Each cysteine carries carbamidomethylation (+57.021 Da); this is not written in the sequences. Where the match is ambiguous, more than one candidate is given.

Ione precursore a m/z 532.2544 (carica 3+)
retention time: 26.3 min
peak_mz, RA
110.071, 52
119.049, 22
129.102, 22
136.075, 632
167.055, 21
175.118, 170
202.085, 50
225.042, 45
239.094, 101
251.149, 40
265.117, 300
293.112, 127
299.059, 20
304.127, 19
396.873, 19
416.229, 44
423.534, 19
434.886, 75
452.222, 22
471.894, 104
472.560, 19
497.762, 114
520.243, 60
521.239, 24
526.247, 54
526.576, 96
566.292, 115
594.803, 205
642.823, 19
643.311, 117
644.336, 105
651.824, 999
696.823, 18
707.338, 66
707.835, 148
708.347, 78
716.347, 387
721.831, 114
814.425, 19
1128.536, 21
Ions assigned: {"175.12": "y1", "416.23": "y6++", "497.76": "y7++", "566.29": "y8++", "594.80": "y9++", "396.87": "y9+++", "651.82": "y10++", "434.89": "y10+++", "716.35": "y11++", "293.11": "b2", "814.43": "y6-NH3", "642.82": "y10-H2O++", "643.31": "y10-NH3++", "707.34": "y11-H2O++", "707.84": "y11-NH3++", "265.12": "a2", "526.25": "p-H2O+++", "526.58": "p-NH3+++", "251.15": "internal-IH", "110.07": "H immonium", "136.08": "Y immonium"}
Putative IDs: {"YENGHYSYRIHR": 0.99}
Modifications: none
Molecular formula: C71H99N23O20
Calculated monoisotopic mass: 1593.7437 Da
Bonds covered: 7 of 11
Source protein: Transcriptional enhancer factor TEF-3 (TEAD4, Q15561)
Neutral mass: 1593.741 Da

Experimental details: The material is from Homo sapiens. For digestion, trypsin was used. Peptides were fragmented with HCD.